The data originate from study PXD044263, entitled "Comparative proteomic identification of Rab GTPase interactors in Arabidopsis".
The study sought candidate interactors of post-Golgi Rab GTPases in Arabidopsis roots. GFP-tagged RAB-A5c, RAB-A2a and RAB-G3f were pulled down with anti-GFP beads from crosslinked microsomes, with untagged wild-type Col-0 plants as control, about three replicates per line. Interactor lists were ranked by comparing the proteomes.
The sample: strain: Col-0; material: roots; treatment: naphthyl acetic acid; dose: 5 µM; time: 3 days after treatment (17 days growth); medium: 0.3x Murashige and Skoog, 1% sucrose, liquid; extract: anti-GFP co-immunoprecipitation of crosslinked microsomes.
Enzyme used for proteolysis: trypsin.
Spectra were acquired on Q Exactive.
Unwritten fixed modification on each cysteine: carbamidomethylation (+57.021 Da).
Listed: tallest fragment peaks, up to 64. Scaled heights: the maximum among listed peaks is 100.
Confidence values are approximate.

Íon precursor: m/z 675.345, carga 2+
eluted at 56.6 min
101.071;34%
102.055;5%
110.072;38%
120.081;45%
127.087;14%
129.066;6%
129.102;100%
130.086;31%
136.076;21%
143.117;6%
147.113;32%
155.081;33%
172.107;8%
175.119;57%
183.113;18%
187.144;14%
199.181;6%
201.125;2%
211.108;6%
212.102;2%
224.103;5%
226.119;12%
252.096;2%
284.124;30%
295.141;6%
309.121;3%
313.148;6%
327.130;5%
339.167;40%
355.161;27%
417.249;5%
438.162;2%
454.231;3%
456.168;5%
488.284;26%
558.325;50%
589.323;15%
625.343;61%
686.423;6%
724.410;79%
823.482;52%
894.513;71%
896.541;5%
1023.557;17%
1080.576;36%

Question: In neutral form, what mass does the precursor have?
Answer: 1348.675 Da, found by subtracting 1.00728 from the m/z and multiplying the difference by 2.

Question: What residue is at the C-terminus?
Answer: Arginine, written R.

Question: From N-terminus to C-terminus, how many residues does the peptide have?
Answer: The peptide is 13 residues long.

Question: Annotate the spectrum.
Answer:
- 102.055: Imm-E
- 110.072: Imm-H
- 127.087: int. GP-CO
- 155.081: int. GP
- 175.119: y1
- 212.102: int. GPG
- 252.096: b3-H2O
- 284.124: int. PGE
- 309.121: b4-H2O
- 327.130: b4
- 355.161: int. PGEA
- 417.249: y3
- 438.162: b5-H2O
- 454.231: int. PGEAV
- 456.168: b5
- 488.284: y4
- 589.323: y11++
- 625.343: y5
- 724.410: y6
- 823.482: y7
- 894.513: y8
- 1023.557: y9
- 1080.576: y10

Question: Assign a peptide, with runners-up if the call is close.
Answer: DGPGEAVVHALER
Probability: 0.99
Alternatives: nothing close

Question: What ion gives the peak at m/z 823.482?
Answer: The peak at m/z 823.482 comes from y7, that is, the last 7 residues (VVHALER), charge 1+.

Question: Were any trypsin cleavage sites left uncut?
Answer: None present.

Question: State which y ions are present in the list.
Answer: y1, y3, y4, y5, y6, y7, y8, y9, y10 and y11.